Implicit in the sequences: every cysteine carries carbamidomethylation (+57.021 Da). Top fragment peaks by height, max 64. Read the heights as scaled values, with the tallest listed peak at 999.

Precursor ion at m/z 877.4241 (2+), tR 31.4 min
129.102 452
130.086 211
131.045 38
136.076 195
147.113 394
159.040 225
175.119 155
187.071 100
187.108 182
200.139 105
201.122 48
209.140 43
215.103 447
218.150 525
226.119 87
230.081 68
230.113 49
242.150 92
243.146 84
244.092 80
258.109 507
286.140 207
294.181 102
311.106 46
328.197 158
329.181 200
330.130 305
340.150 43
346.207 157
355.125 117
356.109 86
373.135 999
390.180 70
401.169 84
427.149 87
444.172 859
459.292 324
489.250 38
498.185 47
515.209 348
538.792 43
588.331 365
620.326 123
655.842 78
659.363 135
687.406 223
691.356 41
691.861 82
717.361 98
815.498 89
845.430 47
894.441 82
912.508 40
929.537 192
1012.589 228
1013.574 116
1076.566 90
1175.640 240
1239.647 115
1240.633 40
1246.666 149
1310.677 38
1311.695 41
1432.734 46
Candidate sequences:
- [+43.0058]-DVDASYMNKVELQAK (50%)
- [+43.0058]-DVDSAYMNKVELQAK (20%)
- another sequence or form (30%)
Measured neutral mass: 1752.834 Da
What each peak is for the leading candidate: 129.10 y1-18, 130.09 y1-17, 131.05 a1, 136.08 imm(Y), 147.11 y1, 159.04 b1, 187.07 internal-DA, 187.11 internal-VD-28, 200.14 y2-18, 201.12 y2-17, 215.10 internal-VD, 218.15 y2, 230.11 a2, 242.15 internal-LQ, 243.15 internal-NK, 258.11 b2, 286.14 internal-VDA, 328.20 y3-18, 329.18 y3-17, 346.21 y3, 355.13 b3-18, 373.14 b3, 444.17 b4, 459.29 y4, 588.33 y5, 655.84 y11^2+, 687.41 y6, 691.36 y12^2+, 815.50 y7, 912.51 y8-17, 929.54 y8, 1310.68 y11

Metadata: Origin (species): Homo sapiens. Conditions of this sample: material: lung tissue; clinical group: lung squamous cell carcinoma tumor; method: label-free LC-MS/MS, Q Exactive, basic reversed-phase fractionation; fraction: bRPLC fraction 08. The proteins had been digested by trypsin. The method of fragmentation was HCD.